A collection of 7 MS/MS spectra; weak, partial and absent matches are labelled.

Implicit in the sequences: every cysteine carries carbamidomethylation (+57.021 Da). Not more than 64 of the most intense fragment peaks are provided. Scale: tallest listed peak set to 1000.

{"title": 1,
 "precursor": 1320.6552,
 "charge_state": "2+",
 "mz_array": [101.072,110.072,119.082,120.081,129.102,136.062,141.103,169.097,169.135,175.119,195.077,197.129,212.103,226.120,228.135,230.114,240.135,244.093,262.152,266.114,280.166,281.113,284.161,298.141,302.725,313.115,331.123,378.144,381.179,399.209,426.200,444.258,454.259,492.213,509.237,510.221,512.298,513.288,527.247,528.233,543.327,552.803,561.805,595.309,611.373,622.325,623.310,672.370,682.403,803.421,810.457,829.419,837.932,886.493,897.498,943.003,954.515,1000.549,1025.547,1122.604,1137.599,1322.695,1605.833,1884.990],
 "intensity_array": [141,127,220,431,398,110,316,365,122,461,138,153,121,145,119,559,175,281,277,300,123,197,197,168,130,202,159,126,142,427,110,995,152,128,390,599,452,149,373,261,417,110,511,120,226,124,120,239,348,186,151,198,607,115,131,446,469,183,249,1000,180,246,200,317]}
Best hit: QDSLTIPLS[Phospho]PSVANHNTIEVPATR
Match probability: 99%
PTMs: phosphorylation on S9
Theoretical neutral mass: 2639.2956 Da
Mass error: +0.1 ppm
Bonds covered: 11 of 23
Observed mass: 2639.296 Da
Ion assignments: 101.072 is a1, 110.072 is imm. H, 175.119 is y1, 244.093 is b2, 284.161 is int PSV, 313.115 is b3-H2O, 331.123 is b3, 378.144 is int PLS[Phospho], 426.200 is b4-H2O, 444.258 is y4, 527.247 is b5-H2O, 528.233 is b5-NH3, 543.327 is y5, 672.370 is y6, 803.421 is y15++, 837.932 is y16-H3PO4++, 886.493 is y8, 943.003 is y18-H3PO4++, 1000.549 is y9, 1137.599 is y10, 1322.695 is y12, 1605.833 is y15, 1884.990 is y18-H3PO4

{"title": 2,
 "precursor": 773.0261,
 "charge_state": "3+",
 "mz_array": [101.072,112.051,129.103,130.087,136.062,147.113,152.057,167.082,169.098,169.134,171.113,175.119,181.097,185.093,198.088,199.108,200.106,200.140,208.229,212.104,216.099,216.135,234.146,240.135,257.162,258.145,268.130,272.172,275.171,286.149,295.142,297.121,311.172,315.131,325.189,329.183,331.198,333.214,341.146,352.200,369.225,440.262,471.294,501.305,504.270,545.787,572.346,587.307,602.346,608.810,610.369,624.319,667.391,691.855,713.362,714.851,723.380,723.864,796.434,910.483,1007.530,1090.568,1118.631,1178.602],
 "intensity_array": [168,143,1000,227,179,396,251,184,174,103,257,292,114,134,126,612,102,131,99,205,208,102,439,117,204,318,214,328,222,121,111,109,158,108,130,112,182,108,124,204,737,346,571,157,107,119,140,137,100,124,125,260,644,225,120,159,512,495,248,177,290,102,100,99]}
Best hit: unidentified
Observed mass: 2316.056 Da

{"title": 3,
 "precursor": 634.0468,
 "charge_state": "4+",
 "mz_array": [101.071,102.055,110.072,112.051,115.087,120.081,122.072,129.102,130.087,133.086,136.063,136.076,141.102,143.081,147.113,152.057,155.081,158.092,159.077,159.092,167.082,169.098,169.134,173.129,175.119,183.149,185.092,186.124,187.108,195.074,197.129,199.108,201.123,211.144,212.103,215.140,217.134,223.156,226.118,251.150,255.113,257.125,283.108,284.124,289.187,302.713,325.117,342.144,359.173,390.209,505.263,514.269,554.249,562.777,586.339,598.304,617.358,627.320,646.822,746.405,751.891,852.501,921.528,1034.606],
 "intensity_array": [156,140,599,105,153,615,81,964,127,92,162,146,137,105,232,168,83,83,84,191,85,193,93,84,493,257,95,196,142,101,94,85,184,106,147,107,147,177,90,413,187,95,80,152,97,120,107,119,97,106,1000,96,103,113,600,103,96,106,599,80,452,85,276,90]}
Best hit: no confident match
Observed mass: 2532.158 Da

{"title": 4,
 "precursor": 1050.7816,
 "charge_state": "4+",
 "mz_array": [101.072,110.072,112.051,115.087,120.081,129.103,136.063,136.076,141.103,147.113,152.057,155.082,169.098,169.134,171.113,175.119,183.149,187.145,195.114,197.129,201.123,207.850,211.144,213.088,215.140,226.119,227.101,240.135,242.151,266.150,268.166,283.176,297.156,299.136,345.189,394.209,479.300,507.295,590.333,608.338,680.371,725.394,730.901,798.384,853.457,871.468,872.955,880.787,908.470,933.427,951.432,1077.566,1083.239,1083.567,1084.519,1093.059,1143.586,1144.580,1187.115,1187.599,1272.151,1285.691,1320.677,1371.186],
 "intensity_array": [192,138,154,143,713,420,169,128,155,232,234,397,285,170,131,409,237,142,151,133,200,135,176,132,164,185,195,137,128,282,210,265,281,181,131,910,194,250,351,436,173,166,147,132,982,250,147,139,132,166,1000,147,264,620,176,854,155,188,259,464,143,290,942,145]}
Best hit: unidentified
Observed mass: 4199.097 Da

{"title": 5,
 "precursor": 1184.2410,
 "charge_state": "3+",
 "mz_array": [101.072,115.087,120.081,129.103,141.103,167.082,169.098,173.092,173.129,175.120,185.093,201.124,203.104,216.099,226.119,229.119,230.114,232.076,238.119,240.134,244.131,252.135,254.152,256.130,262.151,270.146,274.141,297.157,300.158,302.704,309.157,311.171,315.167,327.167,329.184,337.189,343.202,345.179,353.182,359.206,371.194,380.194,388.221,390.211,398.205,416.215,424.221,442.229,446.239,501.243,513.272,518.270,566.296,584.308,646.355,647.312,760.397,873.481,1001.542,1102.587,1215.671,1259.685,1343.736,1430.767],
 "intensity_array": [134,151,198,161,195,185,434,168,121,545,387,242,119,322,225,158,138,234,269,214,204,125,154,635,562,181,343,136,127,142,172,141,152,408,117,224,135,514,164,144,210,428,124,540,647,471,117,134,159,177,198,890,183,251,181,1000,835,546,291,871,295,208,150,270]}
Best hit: unassigned
Observed mass: 3549.701 Da

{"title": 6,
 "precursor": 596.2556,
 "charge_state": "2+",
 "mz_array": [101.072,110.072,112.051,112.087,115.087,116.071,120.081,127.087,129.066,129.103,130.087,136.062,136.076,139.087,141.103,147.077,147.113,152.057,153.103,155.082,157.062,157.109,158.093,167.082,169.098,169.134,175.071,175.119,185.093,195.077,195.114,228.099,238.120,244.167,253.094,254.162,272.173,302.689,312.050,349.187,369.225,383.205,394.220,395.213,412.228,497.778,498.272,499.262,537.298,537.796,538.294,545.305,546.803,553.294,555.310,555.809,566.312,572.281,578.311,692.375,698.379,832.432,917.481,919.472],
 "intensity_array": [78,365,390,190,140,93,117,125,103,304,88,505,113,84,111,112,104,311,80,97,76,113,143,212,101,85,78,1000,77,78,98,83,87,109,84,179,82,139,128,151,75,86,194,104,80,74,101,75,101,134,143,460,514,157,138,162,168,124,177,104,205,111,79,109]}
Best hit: SSSGT[Phospho]FPVSSR
Match probability: 70%
Could also be: SSS[Phospho]GTFPVSSR, 20%
The doubt is over which residue is modified.
Observed mass: 1190.497 Da
Ion assignments (best match): 112.087 is imm. R-NH3, 120.081 is imm. F, 147.077 is a2, 157.062 is b2-H2O, 157.109 is y1-H2O, 158.093 is y1-NH3, 175.071 is b2, 175.119 is y1, 349.187 is y3, 545.305 is y5, 692.375 is y6, 832.432 is y8-H3PO4, 919.472 is y9-H3PO4

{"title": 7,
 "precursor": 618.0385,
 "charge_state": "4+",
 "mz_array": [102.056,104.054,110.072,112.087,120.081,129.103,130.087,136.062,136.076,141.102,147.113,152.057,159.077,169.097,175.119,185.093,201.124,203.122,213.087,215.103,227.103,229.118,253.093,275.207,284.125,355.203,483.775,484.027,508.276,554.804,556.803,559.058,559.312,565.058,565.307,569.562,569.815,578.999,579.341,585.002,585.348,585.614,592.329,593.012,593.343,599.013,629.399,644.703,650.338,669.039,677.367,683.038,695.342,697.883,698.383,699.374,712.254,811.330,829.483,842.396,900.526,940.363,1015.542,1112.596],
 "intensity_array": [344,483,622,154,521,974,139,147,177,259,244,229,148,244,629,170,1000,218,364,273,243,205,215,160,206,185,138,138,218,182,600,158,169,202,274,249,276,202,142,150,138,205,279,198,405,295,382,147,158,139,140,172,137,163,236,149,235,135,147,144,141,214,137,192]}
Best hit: unassigned
Observed mass: 2468.125 Da

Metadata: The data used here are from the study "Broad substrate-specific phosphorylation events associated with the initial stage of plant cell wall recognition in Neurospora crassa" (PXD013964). Sample species: Neurospora crassa. Analysis was carried out on Q Exactive.